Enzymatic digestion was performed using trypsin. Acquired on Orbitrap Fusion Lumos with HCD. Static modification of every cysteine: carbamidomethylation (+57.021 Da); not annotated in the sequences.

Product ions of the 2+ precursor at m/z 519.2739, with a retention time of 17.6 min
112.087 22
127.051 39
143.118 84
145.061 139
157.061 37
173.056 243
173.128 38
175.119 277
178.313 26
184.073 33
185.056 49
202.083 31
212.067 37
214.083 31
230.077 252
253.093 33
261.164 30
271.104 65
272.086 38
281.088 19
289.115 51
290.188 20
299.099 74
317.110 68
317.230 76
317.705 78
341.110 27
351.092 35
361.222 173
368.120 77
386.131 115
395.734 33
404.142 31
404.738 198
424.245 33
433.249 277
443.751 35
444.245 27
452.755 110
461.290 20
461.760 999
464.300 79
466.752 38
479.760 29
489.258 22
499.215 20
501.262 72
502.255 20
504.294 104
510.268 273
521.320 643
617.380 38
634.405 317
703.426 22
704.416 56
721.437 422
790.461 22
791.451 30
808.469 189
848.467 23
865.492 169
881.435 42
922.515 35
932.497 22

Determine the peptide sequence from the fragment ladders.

In neutral form, the 2+ precursor at m/z 519.2739 has a mass of 1036.533 Da.

y series, C-terminal end first, starting from the mass of water plus a proton (19.018):
y1 175.119: +156.101 = R
y2 317.230: +142.111 = K(+14.02)
y3 464.300: +147.070 = F
y4 521.320: +57.020 = G
y5 634.405: +113.085 = L/I
y6 721.437: +87.032 = S
y7 808.469: +87.032 = S
y8 865.492: +57.023 = G
y9 922.515: +57.023 = G
MH+ exceeds the last y ion by 115.03, corresponding to D

b ladder (N-terminus first), start = proton (1.007):
b2 173.056: +172.049 = maybe D + G; order not shown
b3 230.077: +57.021 = G
b4 317.110: +87.033 = S
b5 404.142: +87.032 = S

Calculated mass 1036.530 Da; matched peptide DGGSSLGFK[+14.0157]R. These steps cannot tell L from I.

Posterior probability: 90%
Fragment ions:
175.119,y1
317.230,y2
464.300,y3
521.320,y4
634.405,y5
317.705,y5^2
721.437,y6
361.222,y6^2
808.469,y7
404.738,y7^2
865.492,y8
433.249,y8^2
922.515,y9
461.760,y9^2
173.056,b2
230.077,b3
317.110,b4
404.142,b5
504.294,y4-17
617.380,y5-17
703.426,y6-18
704.416,y6-17
790.461,y7-18
395.734,y7-18^2
848.467,y8-17
424.245,y8-18^2
452.755,y9-18^2
212.067,b3-18
299.099,b4-18
386.131,b5-18
499.215,b6-18
145.061,a2
202.083,a3
289.115,a4
510.268,prec-18^2
290.188,internal FK[+14.0157]
112.087,imm R-17